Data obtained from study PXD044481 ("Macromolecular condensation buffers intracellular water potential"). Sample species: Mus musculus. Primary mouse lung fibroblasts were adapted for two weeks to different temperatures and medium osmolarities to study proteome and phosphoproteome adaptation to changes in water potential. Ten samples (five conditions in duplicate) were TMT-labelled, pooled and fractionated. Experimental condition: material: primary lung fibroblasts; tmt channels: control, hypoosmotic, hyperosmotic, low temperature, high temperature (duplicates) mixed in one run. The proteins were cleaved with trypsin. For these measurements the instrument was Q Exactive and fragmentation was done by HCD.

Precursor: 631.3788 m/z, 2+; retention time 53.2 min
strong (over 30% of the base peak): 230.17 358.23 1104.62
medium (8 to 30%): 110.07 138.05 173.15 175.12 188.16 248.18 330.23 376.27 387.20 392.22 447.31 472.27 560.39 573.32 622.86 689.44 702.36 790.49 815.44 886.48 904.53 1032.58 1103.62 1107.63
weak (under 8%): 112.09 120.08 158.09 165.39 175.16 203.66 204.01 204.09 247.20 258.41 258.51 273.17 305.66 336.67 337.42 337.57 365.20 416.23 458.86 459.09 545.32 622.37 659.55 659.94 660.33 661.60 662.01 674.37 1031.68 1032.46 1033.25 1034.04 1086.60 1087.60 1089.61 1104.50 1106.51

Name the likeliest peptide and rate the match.
#1 (+229.16)-QNTELAK(+229.16) - 99%

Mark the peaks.
230.17: intact tag
358.23: b1
376.27: y1
702.36: b4
447.31: y2
815.44: b5
622.86: p-17^2+
904.53: y6
330.23: a1
560.39: y3
886.48: b6
472.27: b2
790.49: y5
689.44: y4
573.32: b3
674.37: a4
545.32: a3
622.37: p-18^2+

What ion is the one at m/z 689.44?
m/z: 689.44 | Ion: y4 | Description: the last 4 residues (ELAK), charge 1+